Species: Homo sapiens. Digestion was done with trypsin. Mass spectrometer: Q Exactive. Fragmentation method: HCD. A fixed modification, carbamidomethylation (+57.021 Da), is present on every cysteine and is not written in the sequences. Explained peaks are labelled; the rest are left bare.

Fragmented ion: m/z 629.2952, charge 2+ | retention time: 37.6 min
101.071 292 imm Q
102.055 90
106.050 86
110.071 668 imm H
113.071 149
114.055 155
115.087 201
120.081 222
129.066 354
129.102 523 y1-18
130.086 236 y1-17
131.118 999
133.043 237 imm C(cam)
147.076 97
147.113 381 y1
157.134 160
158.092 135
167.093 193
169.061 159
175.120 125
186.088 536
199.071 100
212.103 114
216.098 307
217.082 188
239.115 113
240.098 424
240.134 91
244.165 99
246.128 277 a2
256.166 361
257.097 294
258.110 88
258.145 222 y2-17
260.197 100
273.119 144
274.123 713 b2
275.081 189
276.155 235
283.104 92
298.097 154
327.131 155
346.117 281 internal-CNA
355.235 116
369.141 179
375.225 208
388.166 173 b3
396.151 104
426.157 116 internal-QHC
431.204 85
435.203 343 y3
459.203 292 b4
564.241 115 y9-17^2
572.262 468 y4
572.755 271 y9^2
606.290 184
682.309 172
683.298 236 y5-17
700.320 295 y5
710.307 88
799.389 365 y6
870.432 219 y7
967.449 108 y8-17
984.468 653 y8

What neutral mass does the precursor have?
It comes to 1256.576 Da, via (m/z − 1.00728) × 2.

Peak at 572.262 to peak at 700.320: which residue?
Here the gap is 128.058, a match for glutamine (Q) with its residue mass of 128.059.

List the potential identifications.
LCNAVQHCQK
Est. probability: 0.99

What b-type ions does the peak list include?
b2, b3 and b4.

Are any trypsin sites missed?
None present.

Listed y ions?
y1, y3, y4, y5, y6, y7, y8 and y9.